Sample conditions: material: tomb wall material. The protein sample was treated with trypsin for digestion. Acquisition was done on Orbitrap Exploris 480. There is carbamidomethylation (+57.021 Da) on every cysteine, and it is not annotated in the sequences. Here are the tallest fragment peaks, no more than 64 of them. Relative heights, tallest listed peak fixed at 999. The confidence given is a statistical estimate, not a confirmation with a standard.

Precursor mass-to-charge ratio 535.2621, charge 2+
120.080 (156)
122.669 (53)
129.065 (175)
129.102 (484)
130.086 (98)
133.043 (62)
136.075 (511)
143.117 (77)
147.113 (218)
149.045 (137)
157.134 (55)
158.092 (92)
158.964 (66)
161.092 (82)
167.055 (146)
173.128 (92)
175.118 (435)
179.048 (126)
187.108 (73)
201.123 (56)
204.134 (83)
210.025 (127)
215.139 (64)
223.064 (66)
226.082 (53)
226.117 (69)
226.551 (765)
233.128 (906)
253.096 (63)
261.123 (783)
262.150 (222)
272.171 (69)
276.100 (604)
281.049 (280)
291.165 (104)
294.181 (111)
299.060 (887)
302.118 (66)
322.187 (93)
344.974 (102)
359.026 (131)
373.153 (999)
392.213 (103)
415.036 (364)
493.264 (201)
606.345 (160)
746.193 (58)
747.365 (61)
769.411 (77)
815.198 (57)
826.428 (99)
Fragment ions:
129.065 → b2
129.102 → y1-H2O
130.086 → y1-NH3
136.075 → immonium Y
147.113 → y1
187.108 → y2-NH3
204.134 → y2
226.082 → b3-H2O
291.165 → y3
392.213 → y4
493.264 → y5
606.345 → y6
769.411 → y7
826.428 → y8
Potential peptides:
- AGDGYITTSGK [confident]
Elemental formula: C45H72N12O18 | Bonds covered: 9 of 10